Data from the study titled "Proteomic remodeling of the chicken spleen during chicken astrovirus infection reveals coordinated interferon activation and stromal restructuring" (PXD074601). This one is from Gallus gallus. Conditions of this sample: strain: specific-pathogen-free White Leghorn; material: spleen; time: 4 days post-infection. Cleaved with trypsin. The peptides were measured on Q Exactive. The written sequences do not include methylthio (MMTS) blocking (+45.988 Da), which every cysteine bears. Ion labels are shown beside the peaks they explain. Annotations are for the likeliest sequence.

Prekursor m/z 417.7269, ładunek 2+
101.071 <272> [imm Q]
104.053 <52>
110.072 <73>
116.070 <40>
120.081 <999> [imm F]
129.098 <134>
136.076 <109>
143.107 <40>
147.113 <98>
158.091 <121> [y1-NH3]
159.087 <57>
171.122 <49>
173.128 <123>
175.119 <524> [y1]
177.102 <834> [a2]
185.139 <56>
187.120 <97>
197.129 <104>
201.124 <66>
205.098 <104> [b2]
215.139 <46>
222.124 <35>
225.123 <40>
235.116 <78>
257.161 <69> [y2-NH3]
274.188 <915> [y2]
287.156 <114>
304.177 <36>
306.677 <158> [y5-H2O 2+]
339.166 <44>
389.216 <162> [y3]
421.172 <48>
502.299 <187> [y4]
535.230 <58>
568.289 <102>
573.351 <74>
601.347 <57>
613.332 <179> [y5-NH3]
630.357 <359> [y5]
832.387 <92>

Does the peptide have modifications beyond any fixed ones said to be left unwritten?
Negative.

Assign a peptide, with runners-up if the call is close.
1) GFQLDVR (almost certain, 99%)

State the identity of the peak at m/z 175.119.
At m/z 175.119: y1, corresponding to the last residue (R), charge 1+.

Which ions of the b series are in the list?
b2.

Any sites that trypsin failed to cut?
There are none.

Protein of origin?
Fibrillin-1 (FBN1, A0A8V0ZDK1), residues 478 to 484.